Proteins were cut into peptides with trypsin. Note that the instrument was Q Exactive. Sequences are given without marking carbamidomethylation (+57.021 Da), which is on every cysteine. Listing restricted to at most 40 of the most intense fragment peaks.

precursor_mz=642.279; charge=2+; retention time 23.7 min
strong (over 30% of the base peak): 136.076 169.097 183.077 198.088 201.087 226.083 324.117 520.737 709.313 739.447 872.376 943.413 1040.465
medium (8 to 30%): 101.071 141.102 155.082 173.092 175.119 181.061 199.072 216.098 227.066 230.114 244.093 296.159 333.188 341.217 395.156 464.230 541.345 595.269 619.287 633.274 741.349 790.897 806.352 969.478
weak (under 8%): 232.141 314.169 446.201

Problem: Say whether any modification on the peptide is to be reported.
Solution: No reportable modification.

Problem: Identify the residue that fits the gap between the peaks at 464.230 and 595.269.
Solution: The match is methionine (M): gap 131.039, residue mass 131.040.

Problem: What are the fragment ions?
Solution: a1 at 101.071, imm(Y) at 136.076, internal PA-CO at 141.102, internal PA at 169.097, y1 at 175.119, a2 at 216.098, b2-H2O at 226.083, b2-NH3 at 227.066, y2 at 232.141, b2 at 244.093, b3-NH3 at 324.117, y3 at 333.188, b4-NH3 at 395.156, internal PAYN at 446.201, y4 at 464.230, y9 2+ at 520.737, y5 at 595.269, p-H2O 2+ at 633.274, y6 at 709.313, y7 at 872.376, y8 at 943.413, y9 at 1040.465

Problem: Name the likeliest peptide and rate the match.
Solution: QDPAYNMMTGR [0.99]

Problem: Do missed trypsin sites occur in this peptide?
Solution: No.